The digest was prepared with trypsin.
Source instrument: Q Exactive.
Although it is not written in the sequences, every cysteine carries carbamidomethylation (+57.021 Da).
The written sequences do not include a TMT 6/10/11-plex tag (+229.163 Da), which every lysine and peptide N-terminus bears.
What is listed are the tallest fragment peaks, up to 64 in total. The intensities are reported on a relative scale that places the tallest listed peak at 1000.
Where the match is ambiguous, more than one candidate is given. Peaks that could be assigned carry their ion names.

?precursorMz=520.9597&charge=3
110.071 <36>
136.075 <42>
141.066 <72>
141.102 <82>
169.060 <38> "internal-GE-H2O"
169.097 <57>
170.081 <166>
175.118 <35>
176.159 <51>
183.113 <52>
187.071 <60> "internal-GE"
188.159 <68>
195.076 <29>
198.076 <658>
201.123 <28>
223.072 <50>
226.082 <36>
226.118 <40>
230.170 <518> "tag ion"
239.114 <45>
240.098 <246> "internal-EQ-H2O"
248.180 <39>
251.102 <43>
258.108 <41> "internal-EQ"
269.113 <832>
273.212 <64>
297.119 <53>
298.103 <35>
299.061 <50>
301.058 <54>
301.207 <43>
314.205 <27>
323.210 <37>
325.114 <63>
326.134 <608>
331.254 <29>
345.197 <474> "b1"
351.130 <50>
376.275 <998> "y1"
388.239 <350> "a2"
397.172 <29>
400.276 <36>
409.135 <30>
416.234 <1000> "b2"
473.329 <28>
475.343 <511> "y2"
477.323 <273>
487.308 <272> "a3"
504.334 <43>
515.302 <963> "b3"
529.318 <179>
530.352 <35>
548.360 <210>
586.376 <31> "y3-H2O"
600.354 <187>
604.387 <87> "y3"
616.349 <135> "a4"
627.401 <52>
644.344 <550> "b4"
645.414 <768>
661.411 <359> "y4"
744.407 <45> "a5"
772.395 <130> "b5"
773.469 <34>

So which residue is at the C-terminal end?
Lysine, i.e. K.

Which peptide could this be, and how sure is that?
DAVEQQGEVK (99%)

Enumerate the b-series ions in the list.
b1, b2, b3, b4 and b5.

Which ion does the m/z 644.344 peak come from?
The ion observed at m/z 644.344 is b4. It represents the first 4 residues (DAVE), charge 1+.

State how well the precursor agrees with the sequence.
theoretical_mz=520.9593; error=+0.8 ppm.

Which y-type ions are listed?
y1, y2, y3 and y4.